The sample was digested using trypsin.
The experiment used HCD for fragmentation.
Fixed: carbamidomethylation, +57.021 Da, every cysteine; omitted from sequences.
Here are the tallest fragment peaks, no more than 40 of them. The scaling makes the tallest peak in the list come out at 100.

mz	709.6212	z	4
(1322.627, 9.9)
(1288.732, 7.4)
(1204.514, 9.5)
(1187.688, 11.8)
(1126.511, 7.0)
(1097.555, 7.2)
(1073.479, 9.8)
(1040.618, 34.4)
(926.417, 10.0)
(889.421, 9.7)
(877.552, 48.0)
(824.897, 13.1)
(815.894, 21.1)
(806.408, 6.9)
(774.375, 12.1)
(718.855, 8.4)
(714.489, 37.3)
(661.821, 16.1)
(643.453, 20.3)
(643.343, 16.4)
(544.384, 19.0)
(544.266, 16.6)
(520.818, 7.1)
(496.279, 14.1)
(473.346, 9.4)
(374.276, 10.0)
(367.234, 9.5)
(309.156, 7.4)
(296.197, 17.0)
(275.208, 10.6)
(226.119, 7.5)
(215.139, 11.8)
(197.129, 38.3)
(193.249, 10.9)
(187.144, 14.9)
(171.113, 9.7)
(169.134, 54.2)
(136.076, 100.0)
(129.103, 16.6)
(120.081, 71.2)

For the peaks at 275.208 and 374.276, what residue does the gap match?
A residue mass of 99.068, that of valine (V), matches the observed gap of 99.068.

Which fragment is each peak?
y(2) +KK (275.208), y(3) +V (374.276), y(4) +V (473.346), y(5) +A (544.384), y(6) +V (643.453), y(7) +A (714.489), y(8) +Y (877.552), y(9) +Y (1040.618), y(9) 2+ (520.818), y(10) +F (1187.688), y(11) +T (1288.732), b(2) +PV (197.129), b(3) +V (296.197), b(4) +A (367.234), b(5) +E (496.279), b(6) +F (643.343), b(7) +Y (806.408), b(12) (1322.627), b(12) 2+ (661.821), b(14) 2+ +PQ (774.375), b(15) 2+ +T (824.897), y(1)-H2O (129.103), b(15)-H2O 2+ (815.894), b(16)-H2O 2+ (889.421), a(2) (169.134), VA internal (171.113), PQ internal (226.119), imm F (120.081), imm Y (136.076)

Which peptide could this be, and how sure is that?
{"PVVAEFYGSKEDPQTFYYAVAVVKK": 0.99}

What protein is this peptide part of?
Serotransferrin (TF, P02787), residues 98 to 122.